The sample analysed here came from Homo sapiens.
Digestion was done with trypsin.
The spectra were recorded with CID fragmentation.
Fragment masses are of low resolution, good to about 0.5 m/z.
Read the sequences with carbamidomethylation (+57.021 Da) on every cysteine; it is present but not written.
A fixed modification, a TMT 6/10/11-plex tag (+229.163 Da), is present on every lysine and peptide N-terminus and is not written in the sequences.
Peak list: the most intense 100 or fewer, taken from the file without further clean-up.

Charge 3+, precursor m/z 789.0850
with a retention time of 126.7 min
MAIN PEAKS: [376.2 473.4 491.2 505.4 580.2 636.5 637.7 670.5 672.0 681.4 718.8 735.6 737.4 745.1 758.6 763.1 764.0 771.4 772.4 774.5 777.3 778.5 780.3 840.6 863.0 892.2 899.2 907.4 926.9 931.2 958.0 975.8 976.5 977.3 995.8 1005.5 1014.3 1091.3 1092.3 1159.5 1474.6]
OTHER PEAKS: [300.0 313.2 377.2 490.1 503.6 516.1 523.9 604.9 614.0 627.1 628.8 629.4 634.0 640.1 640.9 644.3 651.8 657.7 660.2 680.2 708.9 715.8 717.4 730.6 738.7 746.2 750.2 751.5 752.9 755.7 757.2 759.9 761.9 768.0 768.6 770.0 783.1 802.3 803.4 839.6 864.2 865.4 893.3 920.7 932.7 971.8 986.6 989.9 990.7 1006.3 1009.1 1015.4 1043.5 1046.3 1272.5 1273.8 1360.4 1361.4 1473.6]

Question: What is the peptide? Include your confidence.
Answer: LYDLELDPTALEEEEK, 99%

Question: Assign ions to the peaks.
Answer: 376.2 -> y(1) | 505.4 -> y(2) | 634.0 -> y(3) | 763.1 -> y(4) | 892.2 -> y(5) | 1005.5 -> y(6) | 976.5 -> b(6) | 1091.3 -> b(7) | 1360.4 -> b(10) | 1473.6 -> b(11) | 737.4 -> b(11)++ | 931.2 -> b(14)++ | 995.8 -> b(15)++ | 636.5 -> b(9)-H2O++ | 672.0 -> b(10)-H2O++ | 783.1 -> precursor-H2O+++ | 377.2 -> y(1) isotope | 893.3 -> y(5) isotope | 1092.3 -> b(7) isotope | 1361.4 -> b(10) isotope

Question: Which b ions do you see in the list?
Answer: b6, b7, b10, b11, b14 and b15.